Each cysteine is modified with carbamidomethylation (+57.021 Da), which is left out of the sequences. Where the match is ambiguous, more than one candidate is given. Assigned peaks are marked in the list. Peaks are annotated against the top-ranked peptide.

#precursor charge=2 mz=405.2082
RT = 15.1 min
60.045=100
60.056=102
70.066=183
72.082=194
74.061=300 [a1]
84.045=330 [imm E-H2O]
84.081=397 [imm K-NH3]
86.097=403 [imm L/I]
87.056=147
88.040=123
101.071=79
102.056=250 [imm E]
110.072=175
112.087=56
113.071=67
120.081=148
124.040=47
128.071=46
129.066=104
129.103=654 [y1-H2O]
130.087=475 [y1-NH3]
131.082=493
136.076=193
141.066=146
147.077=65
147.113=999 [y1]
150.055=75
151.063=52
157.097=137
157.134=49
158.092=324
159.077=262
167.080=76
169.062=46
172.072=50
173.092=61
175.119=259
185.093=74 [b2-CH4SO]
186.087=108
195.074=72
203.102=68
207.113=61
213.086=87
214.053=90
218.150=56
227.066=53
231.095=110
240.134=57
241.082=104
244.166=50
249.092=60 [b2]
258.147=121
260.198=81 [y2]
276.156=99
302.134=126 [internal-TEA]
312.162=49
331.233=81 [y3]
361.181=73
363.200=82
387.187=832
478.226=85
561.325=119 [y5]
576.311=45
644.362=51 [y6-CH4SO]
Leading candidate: TM[Oxidation]TEALK
Confidence: 95%
Calculated mass: 808.4001 Da
Bond coverage: 4 of 6
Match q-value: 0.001
Species: Caenorhabditis elegans
Neutral mass: 808.402 Da
Stretches of unproven order: T1-M2, T3-E4

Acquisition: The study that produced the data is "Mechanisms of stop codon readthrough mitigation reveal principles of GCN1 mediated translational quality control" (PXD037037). Organisms in this study: Caenorhabditis elegans and Homo sapiens. The digestion used trypsin. The instrument in this experiment was Q Exactive HF; ions were fragmented by HCD.